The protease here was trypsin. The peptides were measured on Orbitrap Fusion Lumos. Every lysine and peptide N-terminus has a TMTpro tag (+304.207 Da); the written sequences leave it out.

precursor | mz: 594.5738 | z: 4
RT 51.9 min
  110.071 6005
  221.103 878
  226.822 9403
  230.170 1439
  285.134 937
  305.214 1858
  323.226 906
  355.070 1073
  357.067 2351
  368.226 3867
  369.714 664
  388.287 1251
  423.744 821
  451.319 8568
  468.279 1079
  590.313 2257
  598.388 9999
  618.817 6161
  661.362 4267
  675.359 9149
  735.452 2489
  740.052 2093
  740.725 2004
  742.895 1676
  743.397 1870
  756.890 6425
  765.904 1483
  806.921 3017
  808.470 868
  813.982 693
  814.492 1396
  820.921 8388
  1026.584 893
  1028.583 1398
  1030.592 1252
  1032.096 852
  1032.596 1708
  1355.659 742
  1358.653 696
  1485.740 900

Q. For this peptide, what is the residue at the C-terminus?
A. It is lysine (K).

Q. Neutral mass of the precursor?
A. From (m/z − 1.00728) × 4 we get 2374.266 Da.

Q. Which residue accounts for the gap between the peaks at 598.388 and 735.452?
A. The separation is 137.064, consistent with histidine (H) at residue mass 137.059.

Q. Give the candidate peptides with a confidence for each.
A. YNRPSQEGLYQHFK (confidence 0.99)

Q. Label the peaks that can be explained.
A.
m/z 110.07: immonium H
m/z 285.13: internal HF
m/z 305.21: whole tag
m/z 368.23: y3++
m/z 369.71: b3++
m/z 423.74: y4-NH3++
m/z 451.32: y1
m/z 468.28: b1
m/z 590.31: b7++
m/z 598.39: y2
m/z 618.82: b8++
m/z 675.36: b9++
m/z 735.45: y3
m/z 756.89: b10++
m/z 820.92: b11++

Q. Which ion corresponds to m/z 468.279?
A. The ion b1 accounts for m/z 468.279: the first residue (Y), charge 1+.